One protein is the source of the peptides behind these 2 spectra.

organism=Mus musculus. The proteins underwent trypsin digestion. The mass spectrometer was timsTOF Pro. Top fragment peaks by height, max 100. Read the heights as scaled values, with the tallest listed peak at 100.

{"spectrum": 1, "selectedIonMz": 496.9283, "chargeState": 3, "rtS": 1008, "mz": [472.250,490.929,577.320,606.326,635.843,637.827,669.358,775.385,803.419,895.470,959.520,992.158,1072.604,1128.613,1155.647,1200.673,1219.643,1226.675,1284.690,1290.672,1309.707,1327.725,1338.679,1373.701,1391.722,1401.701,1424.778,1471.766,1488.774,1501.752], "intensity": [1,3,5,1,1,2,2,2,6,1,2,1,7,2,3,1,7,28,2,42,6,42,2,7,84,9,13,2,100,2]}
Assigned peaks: y5 at 577.320; y7 at 803.419; y8 at 959.520; y9 at 1072.604; y10 at 1219.643; y11 at 1290.672; y12 at 1391.722; y10-CH4SO at 1155.647; y11-CH4SO at 1226.675; y12-CH4SO at 1327.725; y12-H2O at 1373.701; parent-H2O(3+) at 490.929; parent at 1488.774
Rank 1: PTAM[+15.9949]IRPEPAHPR
ID confidence: very strong

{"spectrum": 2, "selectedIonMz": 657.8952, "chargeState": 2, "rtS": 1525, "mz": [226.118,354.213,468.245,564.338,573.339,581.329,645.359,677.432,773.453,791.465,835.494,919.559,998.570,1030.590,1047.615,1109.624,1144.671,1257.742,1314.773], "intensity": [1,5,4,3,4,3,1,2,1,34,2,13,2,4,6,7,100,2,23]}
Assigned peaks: y4 at 468.245; y5 at 581.329; y7 at 791.465; y8 at 919.559; y9 at 1047.615; y10 at 1144.671; y7-H2O at 773.453; y9-NH3 at 1030.590; parent at 1314.773; int(PQ) at 226.118; int(PQK) at 354.213; int(PIITGY) at 645.359; int(PQKPII) at 677.432
Rank 1: GIPQKPIITGYK
ID confidence: very strong

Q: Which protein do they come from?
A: Cell adhesion molecule 3 (Cadm3, Q99N28).

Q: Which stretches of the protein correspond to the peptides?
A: GIPQKPIITGYK (126-137), PTAMIRPEPAHPR (231-243).

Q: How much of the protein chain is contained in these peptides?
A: 25 of 396 residues covered (6%).